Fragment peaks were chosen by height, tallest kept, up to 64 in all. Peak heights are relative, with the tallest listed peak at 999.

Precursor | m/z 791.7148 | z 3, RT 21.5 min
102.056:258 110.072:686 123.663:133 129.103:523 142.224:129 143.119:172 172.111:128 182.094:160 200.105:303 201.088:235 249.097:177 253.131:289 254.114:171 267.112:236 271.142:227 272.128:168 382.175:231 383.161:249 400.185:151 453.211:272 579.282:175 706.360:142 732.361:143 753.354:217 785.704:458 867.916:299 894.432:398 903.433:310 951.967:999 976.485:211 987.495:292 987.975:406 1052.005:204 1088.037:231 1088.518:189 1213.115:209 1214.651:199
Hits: {"QAAEAPAPEAARPADATLMEEHP": "90%"}
Modified residues: none
Formula: C100H157N29O36S
Calculated mass: 2372.1067 Da
Precursor mass error: +6.7 ppm
Protein match: [Fe-S]-binding protein (C3Y92_16350, A0A4P6HPM2)
Protein positions: 175-197
Neutral mass: 2372.123 Da
Order taken from the database: Q1-A2, P8-E20, H22-P23
Matched peaks: {"imm. E": 102.056, "imm. H": 110.072, "a2+": 172.111, "b2-H2O+": 182.094, "b2+": 200.105, "internal AE": 201.088, "y2+": 253.131, "b3-NH3+": 254.114, "internal EH": 267.112, "b3+": 271.142, "internal AAE": 272.128, "y3+": 382.175, "b4-NH3+": 383.161, "b4+": 400.185, "b5-H2O+": 453.211, "precursor-H2O+++": 785.704, "y16++": 867.916, "y17-H2O++": 894.432, "y17++": 903.433, "y18++": 951.967, "b20-NH3++": 987.975, "y20++": 1052.005}

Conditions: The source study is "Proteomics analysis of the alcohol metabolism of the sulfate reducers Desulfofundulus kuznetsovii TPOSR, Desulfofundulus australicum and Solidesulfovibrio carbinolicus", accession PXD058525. Sample conditions: material: cells; genotype: wild type; treatment: electron donor: ethanol; dose: 20 mM; medium: sulfate basal medium with cobalt and vitamin B12; time: mid-exponential phase. Proteolytic enzyme: trypsin. Run on Orbitrap Exploris 480, fragmented with HCD.